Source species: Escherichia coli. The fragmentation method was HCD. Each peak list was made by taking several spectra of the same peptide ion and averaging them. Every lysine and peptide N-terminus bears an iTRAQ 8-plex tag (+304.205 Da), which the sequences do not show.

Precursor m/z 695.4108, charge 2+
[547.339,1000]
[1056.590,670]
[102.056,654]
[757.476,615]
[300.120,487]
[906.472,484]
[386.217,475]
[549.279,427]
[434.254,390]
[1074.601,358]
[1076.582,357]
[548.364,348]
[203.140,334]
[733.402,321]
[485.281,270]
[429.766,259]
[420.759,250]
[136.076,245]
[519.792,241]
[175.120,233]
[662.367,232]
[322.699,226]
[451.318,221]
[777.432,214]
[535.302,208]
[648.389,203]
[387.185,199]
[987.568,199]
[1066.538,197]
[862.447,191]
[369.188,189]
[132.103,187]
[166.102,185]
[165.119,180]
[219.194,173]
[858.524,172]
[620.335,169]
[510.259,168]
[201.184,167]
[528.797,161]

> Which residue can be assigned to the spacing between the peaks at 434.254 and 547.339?
A gap of 113.085 fits leucine or isoleucine (L/I), residue mass 113.084.

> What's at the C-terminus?
L/I, leucine or isoleucine.

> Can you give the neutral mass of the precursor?
The neutral mass is 1388.807 Da, from (m/z − 1.00728) × 2.

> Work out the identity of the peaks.
immonium E = 102.06, y1 = 132.10, y2 = 203.14, b1 = 434.25, b2 = 547.34, b4 = 757.48, b5 = 858.52, b6 = 987.57, b7-H2O = 1056.59, b7 = 1074.60

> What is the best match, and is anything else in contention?
ELPLTESLAL
Confidence: 99%

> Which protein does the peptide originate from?
2,3-bisphosphoglycerate-dependent phosphoglycerate mutase (gpmA, P62707), residues 147 to 156.

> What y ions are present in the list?
y1 and y2.